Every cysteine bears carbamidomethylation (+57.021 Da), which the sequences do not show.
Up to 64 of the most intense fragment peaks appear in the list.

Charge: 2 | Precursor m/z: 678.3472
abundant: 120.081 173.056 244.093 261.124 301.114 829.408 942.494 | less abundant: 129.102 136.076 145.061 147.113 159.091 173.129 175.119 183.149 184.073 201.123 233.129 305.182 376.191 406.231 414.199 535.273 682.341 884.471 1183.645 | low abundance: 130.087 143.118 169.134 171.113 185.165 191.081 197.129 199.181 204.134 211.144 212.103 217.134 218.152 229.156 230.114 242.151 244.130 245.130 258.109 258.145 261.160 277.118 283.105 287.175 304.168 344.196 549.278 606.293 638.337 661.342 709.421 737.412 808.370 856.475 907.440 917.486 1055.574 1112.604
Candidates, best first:
1. (carb)-EAGLLFFETSAK: 90%
Formula: C62H94N14O20
Precursor mass error: +2.2 ppm
Share of listed intensity explained: 62%
Bond coverage: 11 of 11
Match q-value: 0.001
Measured neutral mass: 1354.680 Da
Order not shown by the fragments: none
Explained peaks: 120.081 imm F | 129.102 y1-H2O | 130.087 y1-NH3 | 143.118 internal GL-CO | 145.061 a1 | 147.113 y1 | 171.113 internal GL | 173.056 b1 | 201.123 y2-NH3 | 218.152 y2 | 242.151 internal AGL | 244.093 b2 | 261.160 internal LF | 277.118 internal FE | 283.105 b3-H2O | 287.175 y3-H2O | 301.114 b3 | 305.182 y3 | 406.231 y4 | 414.199 b4 | 535.273 y5 | 682.341 y6 | 829.408 y7 | 942.494 y8 | 1055.574 y9 | 1112.604 y10 | 1183.645 y11

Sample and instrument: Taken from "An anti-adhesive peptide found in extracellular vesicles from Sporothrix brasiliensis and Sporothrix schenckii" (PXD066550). The sample was prepared from Sporothrix sp. The peptides result from digestion with trypsin. Peptides were fragmented with HCD and the spectra were recorded on Orbitrap Exploris 480.